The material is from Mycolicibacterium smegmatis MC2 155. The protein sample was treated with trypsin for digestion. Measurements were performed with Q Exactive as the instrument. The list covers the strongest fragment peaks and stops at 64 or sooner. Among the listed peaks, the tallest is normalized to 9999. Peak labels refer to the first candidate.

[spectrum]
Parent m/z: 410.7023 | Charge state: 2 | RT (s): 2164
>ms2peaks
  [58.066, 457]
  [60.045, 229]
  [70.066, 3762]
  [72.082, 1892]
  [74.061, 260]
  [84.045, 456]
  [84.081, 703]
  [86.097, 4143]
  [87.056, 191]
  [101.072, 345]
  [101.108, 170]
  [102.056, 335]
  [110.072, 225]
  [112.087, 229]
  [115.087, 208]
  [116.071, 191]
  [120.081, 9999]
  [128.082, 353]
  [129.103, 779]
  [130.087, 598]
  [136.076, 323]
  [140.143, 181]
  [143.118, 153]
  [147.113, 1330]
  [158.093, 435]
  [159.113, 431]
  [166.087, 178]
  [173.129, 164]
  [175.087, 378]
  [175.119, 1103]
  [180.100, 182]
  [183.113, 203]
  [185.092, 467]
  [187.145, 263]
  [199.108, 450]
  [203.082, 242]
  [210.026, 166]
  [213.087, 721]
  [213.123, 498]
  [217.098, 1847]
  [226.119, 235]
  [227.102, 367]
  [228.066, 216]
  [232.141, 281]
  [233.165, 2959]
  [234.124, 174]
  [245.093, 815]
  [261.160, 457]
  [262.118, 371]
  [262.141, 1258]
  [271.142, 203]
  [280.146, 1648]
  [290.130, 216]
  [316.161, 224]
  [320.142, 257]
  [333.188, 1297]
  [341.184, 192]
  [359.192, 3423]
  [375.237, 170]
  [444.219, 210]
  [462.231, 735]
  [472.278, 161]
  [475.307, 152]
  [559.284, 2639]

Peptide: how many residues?
Peptide length = 7 residues.

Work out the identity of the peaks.
70.066: imm(P), 74.061: imm(T), 84.045: imm(E-H2O), 87.056: imm(N), 102.056: imm(E), 112.087: imm(R-NH3), 120.081: imm(F), 158.093: y1-NH3, 175.119: y1, 199.108: int(PE-CO), 227.102: int(PE), 232.141: y2, 234.124: a2, 245.093: b2-NH3, 262.118: b2, 271.142: y5-H2O++, 280.146: y5++, 316.161: y3-NH3, 333.188: y3, 444.219: y4-H2O, 462.231: y4, 559.284: y5

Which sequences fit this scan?
FNPETGR
Confidence in the match: almost certain, 98%